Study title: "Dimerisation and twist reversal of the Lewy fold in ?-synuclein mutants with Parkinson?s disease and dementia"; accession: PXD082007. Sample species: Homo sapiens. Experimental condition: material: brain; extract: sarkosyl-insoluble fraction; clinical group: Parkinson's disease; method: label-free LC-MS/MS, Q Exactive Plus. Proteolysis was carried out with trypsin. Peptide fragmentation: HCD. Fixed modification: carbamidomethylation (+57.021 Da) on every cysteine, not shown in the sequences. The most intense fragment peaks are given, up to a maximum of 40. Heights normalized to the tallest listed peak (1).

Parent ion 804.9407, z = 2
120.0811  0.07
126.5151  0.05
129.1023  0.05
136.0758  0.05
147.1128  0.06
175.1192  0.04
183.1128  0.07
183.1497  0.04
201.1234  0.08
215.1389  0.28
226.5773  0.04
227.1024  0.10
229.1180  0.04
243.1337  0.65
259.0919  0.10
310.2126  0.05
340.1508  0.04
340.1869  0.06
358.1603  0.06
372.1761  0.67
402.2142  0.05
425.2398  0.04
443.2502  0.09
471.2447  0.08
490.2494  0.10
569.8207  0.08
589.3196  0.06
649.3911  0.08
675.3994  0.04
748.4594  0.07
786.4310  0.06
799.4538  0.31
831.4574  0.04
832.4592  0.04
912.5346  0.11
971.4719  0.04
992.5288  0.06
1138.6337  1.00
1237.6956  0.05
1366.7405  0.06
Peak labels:
- y1-H2O+, 129.1023
- y1+, 147.1128
- internal EV-CO, 201.1234
- a2+, 215.1389
- internal PE, 227.1024
- internal EV, 229.1180
- b2+, 243.1337
- internal EE, 259.0919
- internal PLV, 310.2126
- internal EEV-H2O, 340.1508
- internal PEL, 340.1869
- internal EEV, 358.1603
- b3+, 372.1761
- a4+, 443.2502
- b4+, 471.2447
- y4+, 490.2494
- y10++, 569.8207
- y5+, 589.3196
- internal PELPLV, 649.3911
- y7+, 799.4538
- y8+, 912.5346
- y10+, 1138.6337
- y11+, 1237.6956
- y12+, 1366.7405
Likeliest peptide: IEEVPELPLVVEDK (prob. 0.99)
Formula: C73H121N15O25; Calculated mass: 1607.8658 Da; Precursor mass error: +0.6 ppm; Cleavages seen: 8 of 13; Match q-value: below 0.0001; Protein match: Large ribosomal subunit protein uL4 (RPL4, P36578); Protein positions: 144-157; Species: Homo sapiens